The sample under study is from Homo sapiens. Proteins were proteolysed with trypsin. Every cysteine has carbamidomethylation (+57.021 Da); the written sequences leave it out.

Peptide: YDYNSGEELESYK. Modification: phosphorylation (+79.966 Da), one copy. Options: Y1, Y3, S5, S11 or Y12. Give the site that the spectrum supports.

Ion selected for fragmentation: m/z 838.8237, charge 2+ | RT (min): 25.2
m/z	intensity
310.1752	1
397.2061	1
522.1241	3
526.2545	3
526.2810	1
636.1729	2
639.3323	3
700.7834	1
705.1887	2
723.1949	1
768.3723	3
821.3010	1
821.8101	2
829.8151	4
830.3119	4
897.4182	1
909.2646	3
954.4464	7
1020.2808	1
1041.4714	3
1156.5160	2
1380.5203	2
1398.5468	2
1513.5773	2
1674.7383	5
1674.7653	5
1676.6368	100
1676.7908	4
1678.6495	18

There is a fit between y11 at 1398.5468 and y12 at 1513.5773 and Y3, and none between y11 at 1398.5468 and y12 at 1513.5773 and Y1. When tested against b3 at 522.1241, b4 at 636.1729 and y9 at 1041.4714, the placement at Y3 holds and the placement at S5 does not. The fragment evidence, y4 at 526.2545, y6 at 768.3723 and y8 at 954.4464, agrees with Y3 but not with S11. The site turns out to be Y3: YDY[Phospho]NSGEELESYK.

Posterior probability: 0.98
Fragment assignments: y2 +YK at 310.1752, y3 +S at 397.2061, y4 +E at 526.2545, y5 +L at 639.3323, y6 +E at 768.3723, y7 +E at 897.4182, y8 +G at 954.4464, y9 +S at 1041.4714, y11 +Y[Phospho]N at 1398.5468, y12 +D at 1513.5773, b3 +YDY[Phospho] at 522.1241, b4 +N at 636.1729, b5 +S at 723.1949, b7 +GE at 909.2646, y11-H2O at 1380.5203, b5-H2O at 705.1887, b8-H2O at 1020.2808, precursor-H2O 2+ at 829.8151, precursor-NH3 2+ at 830.3119, precursor at 1676.6368